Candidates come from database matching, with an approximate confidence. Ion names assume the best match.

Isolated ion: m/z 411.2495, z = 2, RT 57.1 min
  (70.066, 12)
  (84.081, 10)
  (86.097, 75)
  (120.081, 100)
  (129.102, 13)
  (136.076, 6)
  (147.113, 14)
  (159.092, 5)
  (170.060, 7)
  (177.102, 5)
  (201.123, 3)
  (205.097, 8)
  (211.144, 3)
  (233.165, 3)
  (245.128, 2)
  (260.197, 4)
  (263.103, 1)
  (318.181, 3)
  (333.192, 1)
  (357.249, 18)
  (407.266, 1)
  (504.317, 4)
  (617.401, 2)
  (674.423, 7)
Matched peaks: 70.07 imm(P), 84.08 imm(K-NH3), 86.10 imm(L/I), 120.08 imm(F), 129.10 y1-H2O, 147.11 y1, 177.10 a2, 205.10 b2, 211.14 int PL, 245.13 int FP, 260.20 y2, 318.18 b3, 357.25 y3, 504.32 y4, 617.40 y5, 674.42 y6
Top candidate: FGLFPLK
Confidence in the match: 0.99
Alternative assignments: none
Modified residues: none | Molecular formula: C43H64N8O8 | Neutral mass: 820.484 Da | Stretches of unproven order: none

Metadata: The proteins underwent trypsin digestion. Instrument of acquisition: Q Exactive HF.